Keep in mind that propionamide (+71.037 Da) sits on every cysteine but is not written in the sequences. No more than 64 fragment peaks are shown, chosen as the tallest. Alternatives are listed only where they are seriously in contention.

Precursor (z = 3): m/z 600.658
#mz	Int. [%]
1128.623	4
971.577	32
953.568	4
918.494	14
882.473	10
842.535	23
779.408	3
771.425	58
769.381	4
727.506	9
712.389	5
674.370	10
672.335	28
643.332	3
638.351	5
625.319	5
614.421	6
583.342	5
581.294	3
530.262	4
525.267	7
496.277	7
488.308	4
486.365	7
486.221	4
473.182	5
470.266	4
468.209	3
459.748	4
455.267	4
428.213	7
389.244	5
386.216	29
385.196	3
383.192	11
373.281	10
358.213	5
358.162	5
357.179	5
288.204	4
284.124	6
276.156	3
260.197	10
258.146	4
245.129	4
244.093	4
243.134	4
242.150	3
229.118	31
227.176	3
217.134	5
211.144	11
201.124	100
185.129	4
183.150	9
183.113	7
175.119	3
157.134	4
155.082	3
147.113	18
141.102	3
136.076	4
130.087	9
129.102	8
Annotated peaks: y1-18 at 129.102 | y1-17 at 130.087 | y1 at 147.113 | a2 at 157.134 | b2 at 185.129 | y2-18 at 258.146 | y2 at 276.156 | internal PGE at 284.124 | internal FPL at 358.213 | internal PGEV at 383.192 | y7^2 at 386.216 | y3 at 389.244 | b4 at 428.213 | internal PFPL at 455.267 | y8^2 at 459.748 | y4 at 488.308 | internal PGEVL at 496.277 | b5 at 525.267 | internal PGEVLE at 625.319 | y11^2 at 638.351 | b6 at 672.335 | y6 at 674.370 | b7 at 769.381 | y7 at 771.425 | b8 at 882.473 | y8 at 918.494 | y10 at 1128.623
Interpretation: LAQDPFPLFPGEVLEK (99%)
Intensity explained: 44%
Cleavages seen: 12 of 15
Protein's organism: Bos taurus
Residues whose order the peaks leave open: L1-A2, Q3-D4, G11-E12
Probably co-isolated: DLEDLQILIK, 2+, precursor 600.35. Ions: b2 at 229.118 | y2 at 260.197 | b3 at 358.162 | y3 at 373.281 | y4 at 486.365 | y5 at 614.421 | y6 at 727.506 | y7 at 842.535 | y8 at 971.577

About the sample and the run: Sample from Bos taurus. Sample details: strain: German Holstein; material: kidney cortex and medulla; medium: total mixed ration, 15% crude protein. The protein sample was treated with trypsin for digestion. Instrument used: Q Exactive HF.